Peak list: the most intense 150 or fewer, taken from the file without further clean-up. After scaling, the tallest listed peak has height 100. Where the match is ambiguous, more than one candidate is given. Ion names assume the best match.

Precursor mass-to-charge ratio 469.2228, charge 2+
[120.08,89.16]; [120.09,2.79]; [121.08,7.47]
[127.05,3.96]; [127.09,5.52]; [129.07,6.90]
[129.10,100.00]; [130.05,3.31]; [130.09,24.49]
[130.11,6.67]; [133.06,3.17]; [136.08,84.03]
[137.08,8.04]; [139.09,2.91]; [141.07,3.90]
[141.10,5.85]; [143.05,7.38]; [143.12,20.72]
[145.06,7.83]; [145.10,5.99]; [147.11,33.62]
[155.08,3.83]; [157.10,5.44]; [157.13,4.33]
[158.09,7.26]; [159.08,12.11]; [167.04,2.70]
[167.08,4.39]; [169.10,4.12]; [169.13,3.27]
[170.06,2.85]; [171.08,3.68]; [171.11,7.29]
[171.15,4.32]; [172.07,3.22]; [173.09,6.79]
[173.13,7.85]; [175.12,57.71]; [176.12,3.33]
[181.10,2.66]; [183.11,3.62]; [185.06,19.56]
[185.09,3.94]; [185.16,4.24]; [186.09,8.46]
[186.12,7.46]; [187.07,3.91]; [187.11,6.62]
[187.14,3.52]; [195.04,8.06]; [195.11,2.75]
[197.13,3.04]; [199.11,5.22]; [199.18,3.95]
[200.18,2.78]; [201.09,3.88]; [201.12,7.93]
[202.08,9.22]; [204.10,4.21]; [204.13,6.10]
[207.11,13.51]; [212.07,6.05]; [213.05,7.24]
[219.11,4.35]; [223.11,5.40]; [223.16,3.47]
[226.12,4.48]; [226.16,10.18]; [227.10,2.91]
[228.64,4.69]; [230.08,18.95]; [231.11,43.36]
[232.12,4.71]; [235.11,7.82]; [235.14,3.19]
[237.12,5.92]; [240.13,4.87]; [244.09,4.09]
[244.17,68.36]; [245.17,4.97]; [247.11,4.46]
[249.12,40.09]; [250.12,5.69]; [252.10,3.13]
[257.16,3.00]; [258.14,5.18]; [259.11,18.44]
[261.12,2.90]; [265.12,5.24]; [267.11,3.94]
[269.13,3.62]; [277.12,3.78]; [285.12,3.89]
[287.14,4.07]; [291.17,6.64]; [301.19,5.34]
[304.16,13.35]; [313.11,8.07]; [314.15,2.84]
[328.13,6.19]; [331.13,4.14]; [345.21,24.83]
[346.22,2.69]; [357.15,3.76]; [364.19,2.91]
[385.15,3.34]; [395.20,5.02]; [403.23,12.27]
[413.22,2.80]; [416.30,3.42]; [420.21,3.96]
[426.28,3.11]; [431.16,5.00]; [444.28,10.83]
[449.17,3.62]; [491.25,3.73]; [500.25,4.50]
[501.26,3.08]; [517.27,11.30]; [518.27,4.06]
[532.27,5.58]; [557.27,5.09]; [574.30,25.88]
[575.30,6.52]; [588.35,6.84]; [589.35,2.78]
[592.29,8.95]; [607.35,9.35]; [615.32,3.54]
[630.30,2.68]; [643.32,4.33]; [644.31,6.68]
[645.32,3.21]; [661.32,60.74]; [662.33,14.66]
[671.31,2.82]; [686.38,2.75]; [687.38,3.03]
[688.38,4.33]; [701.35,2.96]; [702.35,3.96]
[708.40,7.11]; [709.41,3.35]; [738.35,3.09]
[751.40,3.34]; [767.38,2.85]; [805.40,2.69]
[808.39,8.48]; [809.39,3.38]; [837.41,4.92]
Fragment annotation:
120.08,immonium F
121.08,immonium F M+1
158.09,y1-NH3
175.12,y1
176.12,y1 M+1
249.12,a2
250.12,a2 M+1
259.11,b2-H2O
277.12,b2
287.14,y2-NH3
304.16,y2
403.23,y3
500.25,y4-NH3
517.27,y4
557.27,y5-NH3
574.30,y5
575.30,y5 M+1
643.32,y6-H2O
644.31,y6-NH3
661.32,y6
662.33,y6 M+1
808.39,y7
809.39,y7 M+1
Rank 1: EFSGNVER (prob. 99%)
Mods: none
Matched intensity: 29%
Bond coverage: 7 of 7
Protein match: Annexin (ANXA7, A0A8V0ZHE1)
Residues: 392-399
Residues whose order the peaks leave open: none

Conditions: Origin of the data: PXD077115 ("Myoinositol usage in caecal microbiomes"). Material from Gallus gallus was analysed. Experimental condition: material: enrichment culture cell pellet from caecal digesta; treatment: 13C-labelled myo-inositol, 1 mM; dose: 1 mM; time: 8 hour incubation; medium: anaerobic minimal medium, 39 °C. Proteolysis was carried out with trypsin. Measured on Q Exactive HF (HCD).